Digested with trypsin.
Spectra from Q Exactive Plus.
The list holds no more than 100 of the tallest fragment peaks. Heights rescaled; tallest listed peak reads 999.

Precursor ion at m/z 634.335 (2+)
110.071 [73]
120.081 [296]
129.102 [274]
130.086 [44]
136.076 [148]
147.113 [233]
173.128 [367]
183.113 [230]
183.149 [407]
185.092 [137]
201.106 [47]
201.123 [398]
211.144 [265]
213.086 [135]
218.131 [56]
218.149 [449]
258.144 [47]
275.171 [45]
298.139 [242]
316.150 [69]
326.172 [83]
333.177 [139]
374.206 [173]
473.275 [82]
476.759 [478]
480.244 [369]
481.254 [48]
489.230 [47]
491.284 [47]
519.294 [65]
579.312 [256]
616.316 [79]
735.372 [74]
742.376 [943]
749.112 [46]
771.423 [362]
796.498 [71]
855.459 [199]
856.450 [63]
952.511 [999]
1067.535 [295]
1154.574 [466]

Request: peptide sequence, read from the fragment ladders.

The 2+ precursor ion, m/z 634.335, has neutral mass 1266.655 Da.

y series (read from the C-terminus; start 19.018, water plus a proton):
y1 147.113: +128.095 = K
y2 218.149: +71.036 = A
y3 333.177: +115.028 = D
y4 480.244: +147.067 = F
y5 579.312: +99.068 = V
y6 742.376: +163.064 = Y
y7 855.459: +113.083 = L/I
y8 952.511: +97.052 = P
y9 1067.535: +115.024 = D
y10 1154.574: +87.039 = S
Gap from the last y ion to MH+: 113.09 = L/I

b ladder as read from the N-terminus, with a proton (1.007) as the base:
b2 201.123: +200.116 = maybe L/I + S, or T + V; order not shown
b3 316.150: +115.027 = D

The peptide that matches is ISDPIYVFDAK, with a calculated mass of 1266.650 Da. The ladders do not distinguish L from I.

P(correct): 99%
Peak assignments: 120.081 imm F, 129.102 y(1)-H2O, 130.086 y(1)-NH3, 136.076 imm Y, 147.113 y(1), 173.128 a(2), 183.113 b(2)-H2O, 183.149 int PI-CO, 185.092 int DP-CO, 201.123 b(2), 211.144 int PI, 213.086 int DP, 218.149 y(2), 298.139 b(3)-H2O, 316.150 b(3), 326.172 int DPI, 333.177 y(3), 374.206 int PIY, 473.275 int PIYV, 476.759 y(8)²⁺, 480.244 y(4), 489.230 int DPIY, 579.312 y(5), 735.372 int PIYVFD, 742.376 y(6), 855.459 y(7), 952.511 y(8), 1067.535 y(9), 1154.574 y(10)